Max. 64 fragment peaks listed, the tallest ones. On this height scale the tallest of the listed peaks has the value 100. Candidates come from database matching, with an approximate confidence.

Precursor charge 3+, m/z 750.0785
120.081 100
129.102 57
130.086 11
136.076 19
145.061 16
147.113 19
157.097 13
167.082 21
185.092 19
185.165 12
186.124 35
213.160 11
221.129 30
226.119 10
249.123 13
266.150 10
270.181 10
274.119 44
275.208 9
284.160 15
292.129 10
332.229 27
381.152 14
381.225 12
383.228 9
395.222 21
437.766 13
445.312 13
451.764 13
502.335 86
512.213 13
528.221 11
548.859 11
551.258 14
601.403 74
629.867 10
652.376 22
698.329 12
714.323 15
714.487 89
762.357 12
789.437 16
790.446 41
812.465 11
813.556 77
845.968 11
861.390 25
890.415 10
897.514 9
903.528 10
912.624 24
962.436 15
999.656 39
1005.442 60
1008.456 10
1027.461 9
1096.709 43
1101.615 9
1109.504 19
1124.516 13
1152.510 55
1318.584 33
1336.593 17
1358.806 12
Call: [+43.0058]-TFYGLHQDFPSVVLVGLGKK
Assignment confidence: 0.99
Modified residues: carbamylation on the N-terminus | Elemental formula: C106H162N26O28 | Error: +3.8 ppm | Observed mass: 2247.214 Da
Labelled peaks:
m/z 120.081: immonium F
m/z 714.487: y7
m/z 502.335: y5
m/z 813.556: y8
m/z 601.403: y6
m/z 1005.442: b8
m/z 129.102: y1-H2O
m/z 1152.510: b9
m/z 274.119: b2-H2O
m/z 1096.709: y11
m/z 999.656: y10
m/z 186.124: internal GK
m/z 1318.584: b11-H2O
m/z 332.229: y3
m/z 912.624: y9
m/z 167.082: internal PS-H2O
m/z 136.076: immonium Y
m/z 185.092: internal PS
m/z 147.113: y1
m/z 1336.593: b11
m/z 145.061: b1
m/z 284.160: internal PSV
m/z 381.152: internal HQD
m/z 512.213: b4
m/z 445.312: y4
m/z 157.097: internal VG
m/z 1124.516: a9
m/z 185.165: internal VL-CO
m/z 1358.806: y13
m/z 762.357: b6
m/z 812.465: y15^2
m/z 213.160: internal VL
m/z 528.221: internal HQDF
m/z 548.859: y11^2
m/z 130.086: y1-NH3
m/z 292.129: b2
m/z 266.150: internal PSV-H2O
m/z 890.415: b7
m/z 270.181: internal LVG
m/z 897.514: y17^2
m/z 383.228: internal PSVV
m/z 275.208: y2

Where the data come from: The sample comes from Homo sapiens. Conditions of this sample: clinical group: histologically normal; time: adult; material: natural killer cells; extract: basic reversed-phase peptide fractionation; method: basic reversed-phase fractionation, LTQ Orbitrap Elite; fraction: 04. Proteins were digested with trypsin. The fragmentation method was HCD.